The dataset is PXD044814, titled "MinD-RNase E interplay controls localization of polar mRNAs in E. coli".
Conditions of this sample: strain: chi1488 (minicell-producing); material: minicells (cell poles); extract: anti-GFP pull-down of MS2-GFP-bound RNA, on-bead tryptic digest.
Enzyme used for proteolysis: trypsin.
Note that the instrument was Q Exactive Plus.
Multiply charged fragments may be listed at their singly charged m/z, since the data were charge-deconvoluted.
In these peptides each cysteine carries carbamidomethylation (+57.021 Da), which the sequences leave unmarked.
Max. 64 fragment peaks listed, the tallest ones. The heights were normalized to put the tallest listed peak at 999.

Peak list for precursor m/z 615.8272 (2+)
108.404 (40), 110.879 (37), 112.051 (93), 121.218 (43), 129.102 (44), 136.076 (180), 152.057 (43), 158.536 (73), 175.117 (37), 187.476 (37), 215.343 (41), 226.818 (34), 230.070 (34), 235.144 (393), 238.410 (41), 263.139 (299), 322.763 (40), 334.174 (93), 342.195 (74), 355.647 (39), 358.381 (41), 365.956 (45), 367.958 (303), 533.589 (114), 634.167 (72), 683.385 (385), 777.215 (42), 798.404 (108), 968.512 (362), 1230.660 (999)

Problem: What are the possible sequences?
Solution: YVAVDPEGKPR - 0.99

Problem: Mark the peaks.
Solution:
mz,ion
175.117,y1
683.385,y6
342.195,y6++
798.404,y7
968.512,y9
263.139,b2
334.174,b3
235.144,a2
136.076,Imm-Y

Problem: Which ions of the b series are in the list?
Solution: b2 and b3.

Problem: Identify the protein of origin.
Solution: Acyl-CoA thioester hydrolase YciA (yciA, P0A8Z0), residues 117 to 127.